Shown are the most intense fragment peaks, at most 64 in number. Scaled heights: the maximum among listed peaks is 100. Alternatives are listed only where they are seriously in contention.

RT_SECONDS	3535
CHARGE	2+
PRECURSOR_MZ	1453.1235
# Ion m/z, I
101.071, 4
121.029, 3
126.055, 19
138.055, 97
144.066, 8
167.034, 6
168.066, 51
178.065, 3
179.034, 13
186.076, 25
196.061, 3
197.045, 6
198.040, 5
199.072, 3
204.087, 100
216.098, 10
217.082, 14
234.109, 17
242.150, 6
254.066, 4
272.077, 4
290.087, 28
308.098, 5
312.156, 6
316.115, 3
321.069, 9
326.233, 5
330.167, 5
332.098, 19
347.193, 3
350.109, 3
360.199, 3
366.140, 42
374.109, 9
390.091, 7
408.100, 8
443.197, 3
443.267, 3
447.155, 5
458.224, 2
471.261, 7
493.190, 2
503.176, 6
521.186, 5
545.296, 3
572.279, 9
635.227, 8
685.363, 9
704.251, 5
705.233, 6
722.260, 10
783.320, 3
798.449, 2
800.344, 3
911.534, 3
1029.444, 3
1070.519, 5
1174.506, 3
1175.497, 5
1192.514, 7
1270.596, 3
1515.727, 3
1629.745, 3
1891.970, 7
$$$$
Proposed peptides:
- C(cam)C(cam)SINSPPLYC(cam)SSQIDAEM(ox)IDTLQS | 90%
Mods: carbamidomethylation on C1, carbamidomethylation on C2, carbamidomethylation on C11 and oxidation on M19 | Chemical formula: C118H189N31O46S4 | Explained intensity: 20% | Backbone bonds with an ion: 9 of 24 | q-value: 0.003 | From protein: Vitamin D-binding protein (Gc, P21614) | Species: Mus musculus | Precursor neutral mass: 2904.232 Da | Residues whose order the peaks leave open: P7-L9, C11-T22, Q24-S25
Identified fragments:
mz,ion
234.109,y2+
347.193,y3+
321.069,b2+
408.100,b3+
521.186,b4+
635.227,b5+
722.260,b6+
1029.444,b9+
1192.514,b10+
216.098,y2-H2O+
217.082,y2-NH3+
330.167,y3-NH3+
390.091,b3-H2O+
503.176,b4-H2O+
704.251,b6-H2O+
705.233,b6-NH3+
1174.506,b10-H2O+
1175.497,b10-NH3+
493.190,a4+
101.071,Q immonium

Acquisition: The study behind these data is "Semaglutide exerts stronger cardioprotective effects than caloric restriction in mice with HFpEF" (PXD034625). Organism of origin: Mus musculus. Proteins from plasma digested with trypsin, peptides fractionated offline (Dionex Ultimate 3000), separated by Easy-nLC 1200 and measured on Orbitrap Exploris 480 or Q Exactive HF; DDA library runs, DIA for samples. Conditions of this sample: material: blood plasma. The protease used was trypsin. Fragmentation mode: HCD.